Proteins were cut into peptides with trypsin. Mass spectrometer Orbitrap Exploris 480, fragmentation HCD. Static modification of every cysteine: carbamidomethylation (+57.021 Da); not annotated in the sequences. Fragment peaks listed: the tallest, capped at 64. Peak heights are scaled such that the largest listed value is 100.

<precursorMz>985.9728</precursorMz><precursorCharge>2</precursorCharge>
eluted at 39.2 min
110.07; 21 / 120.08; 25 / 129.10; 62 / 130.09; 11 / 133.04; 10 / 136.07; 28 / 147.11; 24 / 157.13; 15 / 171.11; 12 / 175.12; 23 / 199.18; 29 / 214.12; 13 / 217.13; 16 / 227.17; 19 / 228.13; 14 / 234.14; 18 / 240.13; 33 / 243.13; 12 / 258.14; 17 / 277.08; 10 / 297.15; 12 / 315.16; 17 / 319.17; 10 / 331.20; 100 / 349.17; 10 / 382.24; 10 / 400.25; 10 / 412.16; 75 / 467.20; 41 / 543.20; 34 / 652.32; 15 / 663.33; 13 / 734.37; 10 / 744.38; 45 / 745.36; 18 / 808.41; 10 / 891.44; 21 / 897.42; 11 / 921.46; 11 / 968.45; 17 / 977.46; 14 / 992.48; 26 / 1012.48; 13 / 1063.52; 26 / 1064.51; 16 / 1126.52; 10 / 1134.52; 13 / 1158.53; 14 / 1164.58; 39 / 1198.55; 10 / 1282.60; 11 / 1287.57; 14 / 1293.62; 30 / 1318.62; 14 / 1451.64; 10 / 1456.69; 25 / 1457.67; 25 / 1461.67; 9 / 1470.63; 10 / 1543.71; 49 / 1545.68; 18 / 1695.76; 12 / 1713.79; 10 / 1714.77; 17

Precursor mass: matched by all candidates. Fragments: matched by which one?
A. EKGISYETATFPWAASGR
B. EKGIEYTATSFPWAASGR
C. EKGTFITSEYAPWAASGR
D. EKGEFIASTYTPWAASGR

Option A: EKGISYETATFPWAASGR. Count the b and y ions that match: 13 for A, 8 for B, 6 for C and 7 for D.

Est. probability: 90%
Peak assignments: y14 at 1543.71 | y7 at 744.38 | y11 at 1164.58 | b2-H2O at 240.13 | y12 at 1293.62 | immonium Y at 136.07 | y9 at 992.48 | y10 at 1063.52 | immonium F at 120.08 | y13 at 1456.69 | y1 at 175.12 | y8 at 891.44 | b3 at 315.16 | b2 at 258.14 | precursor-NH3²⁺ at 977.46 | b3-H2O at 297.15 | y17²⁺ at 921.46 | y3 at 319.17